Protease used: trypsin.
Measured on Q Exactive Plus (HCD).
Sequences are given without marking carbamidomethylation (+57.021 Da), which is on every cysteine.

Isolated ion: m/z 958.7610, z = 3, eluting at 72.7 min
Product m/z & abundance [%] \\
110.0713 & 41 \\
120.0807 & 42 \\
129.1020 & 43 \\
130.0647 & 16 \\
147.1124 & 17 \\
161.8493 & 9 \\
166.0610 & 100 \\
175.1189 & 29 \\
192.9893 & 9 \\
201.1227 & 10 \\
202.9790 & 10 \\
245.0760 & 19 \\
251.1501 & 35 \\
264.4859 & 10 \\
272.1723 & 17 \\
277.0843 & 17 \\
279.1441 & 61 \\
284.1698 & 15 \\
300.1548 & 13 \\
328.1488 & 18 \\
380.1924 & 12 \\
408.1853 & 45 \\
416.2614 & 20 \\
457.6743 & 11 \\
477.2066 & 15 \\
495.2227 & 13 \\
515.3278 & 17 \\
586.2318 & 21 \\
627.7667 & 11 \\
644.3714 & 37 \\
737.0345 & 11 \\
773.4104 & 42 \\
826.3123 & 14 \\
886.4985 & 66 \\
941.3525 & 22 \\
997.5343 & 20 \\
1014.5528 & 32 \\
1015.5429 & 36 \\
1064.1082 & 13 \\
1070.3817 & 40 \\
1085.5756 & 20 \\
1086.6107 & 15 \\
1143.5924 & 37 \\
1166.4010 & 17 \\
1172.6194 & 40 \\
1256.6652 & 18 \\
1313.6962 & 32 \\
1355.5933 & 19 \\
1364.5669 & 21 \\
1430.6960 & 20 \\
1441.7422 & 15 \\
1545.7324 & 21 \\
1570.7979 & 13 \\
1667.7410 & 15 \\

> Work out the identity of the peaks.
175.12 (y1 +R), 416.26 (y3 +LQ), 515.33 (y4 +V), 644.37 (y5 +E), 773.41 (y6 +E), 886.50 (y7 +I), 1014.55 (y8 +Q), 1085.58 (y9 +A), 1172.62 (y10 +S), 1430.70 (y12 +EE), 1545.73 (y13 +D), 166.06 (b1 +[Formyl]-H), 279.14 (b2 +L), 408.19 (b3 +E), 495.22 (b4 +S), 826.31 (b7 +SDE), 941.35 (b8 +D), 1070.38 (b9 +E), 997.53 (y8-NH3), 477.21 (b4-H2O), 251.15 (a2), 380.19 (a3), 245.08 (internal DE), 110.07 (immonium H)

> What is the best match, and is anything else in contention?
[Formyl]-HLESSDEDEKMDEESAQIEEVLQR
Posterior probability: 0.90

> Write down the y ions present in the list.
y1, y3, y4, y5, y6, y7, y8, y9, y10, y12 and y13.

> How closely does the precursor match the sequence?
The m/z should be 958.7576 in theory, so the error is +3.6 ppm.

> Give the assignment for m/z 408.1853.
You are looking at b3 at m/z 408.1853, which corresponds to the first 3 residues (HLE), charge 1+.